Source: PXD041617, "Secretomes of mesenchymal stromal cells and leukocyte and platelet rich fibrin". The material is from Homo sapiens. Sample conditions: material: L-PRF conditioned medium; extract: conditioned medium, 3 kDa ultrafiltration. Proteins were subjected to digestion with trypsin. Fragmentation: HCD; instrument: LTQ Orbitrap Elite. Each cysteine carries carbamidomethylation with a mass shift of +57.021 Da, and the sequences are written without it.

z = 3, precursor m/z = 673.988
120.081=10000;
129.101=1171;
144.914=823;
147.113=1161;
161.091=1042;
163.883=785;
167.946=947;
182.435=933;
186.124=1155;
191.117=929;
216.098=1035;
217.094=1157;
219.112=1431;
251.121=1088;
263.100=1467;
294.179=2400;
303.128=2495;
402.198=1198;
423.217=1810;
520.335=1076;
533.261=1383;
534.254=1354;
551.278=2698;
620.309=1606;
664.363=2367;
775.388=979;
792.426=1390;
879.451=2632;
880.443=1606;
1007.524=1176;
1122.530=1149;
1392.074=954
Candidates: {"TSNVFAMFDQSQIQEFK": "99%"}
Mods: none
Matched intensity: 80%
Bond coverage: 12 of 16
Measured neutral mass: 2018.942 Da
Peptide ends: one end was not made by the enzyme
Explained peaks:
120.081	immonium F
129.101	y1-H2O
147.113	y1
161.091	a2
191.117	int(FA-CO)
216.098	int(QS)
219.112	int(FA)
263.100	int(FD)
294.179	y2
303.128	b3
402.198	b4
423.217	y3
533.261	y4-H2O
534.254	y4-NH3
551.278	y4
620.309	b6
664.363	y5
775.388	y6-NH3
792.426	y6
879.451	y7
1007.524	y8
1122.530	y9